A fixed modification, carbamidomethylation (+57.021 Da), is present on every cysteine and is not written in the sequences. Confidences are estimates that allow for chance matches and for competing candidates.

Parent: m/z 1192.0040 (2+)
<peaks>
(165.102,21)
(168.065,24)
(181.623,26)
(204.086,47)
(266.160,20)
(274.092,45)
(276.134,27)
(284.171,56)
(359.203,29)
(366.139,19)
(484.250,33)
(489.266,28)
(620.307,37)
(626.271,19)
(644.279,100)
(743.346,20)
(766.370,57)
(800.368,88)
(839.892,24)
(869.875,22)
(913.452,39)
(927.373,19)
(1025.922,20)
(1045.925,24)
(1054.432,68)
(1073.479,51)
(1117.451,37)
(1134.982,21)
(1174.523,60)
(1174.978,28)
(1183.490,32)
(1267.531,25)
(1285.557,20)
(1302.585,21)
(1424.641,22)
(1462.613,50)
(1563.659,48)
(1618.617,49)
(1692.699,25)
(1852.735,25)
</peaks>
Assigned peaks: 284.171 y(2) +HK; 484.250 y(4) +AE; 644.279 y(5) +C; 743.346 y(6) +V; 800.368 y(7) +G; 913.452 y(8) +L; 1073.479 y(9) +C; 1174.523 y(10) +T; 1302.585 y(11) +Q; 1462.613 y(12) +C; 1563.659 y(13) +T; 1692.699 y(14) +E; 1852.735 y(15) +C; 1025.922 y(17) 2+ +PT; 1054.432 y(18) 2+ +G; 276.134 b(2) +FQ; 266.160 y(2)-H2O; 626.271 y(5)-H2O; 1285.557 y(11)-NH3; 1045.925 y(18)-NH3 2+; 1183.490 precursor-NH3 2+
Match: FQGPTCETCQTCLGVCAEHK, very high
Chemical formula: C96H151N29O34S4
Explained intensity: 59%
Bonds covered: 15 of 19
From protein: Integrin beta (Itgb1, G3HZ55)
Residues: 625-644
Observed mass: 2381.993 Da

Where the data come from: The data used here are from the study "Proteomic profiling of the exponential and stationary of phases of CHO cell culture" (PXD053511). organism=Cricetulus griseus. A non-antibody-producing CHO-K1GS cell line was grown in shake flasks to compare the proteome of exponential and stationary growth phases. Cells were harvested at 96 h (exponential, n = 4 flasks) and at 168 h (stationary, n = 4 flasks) after seeding. The sample: strain: CHO-K1GS (non-antibody producing); material: cell pellet; medium: CD FortiCHO with 4 mM L-glutamine; treatment: cycloheximide before harvest; dose: 100 µg/ml for 5 min; time: 96 h (exponential phase). Protease used: trypsin. The fragmentation method was HCD, and the measurements were made on Orbitrap Eclipse.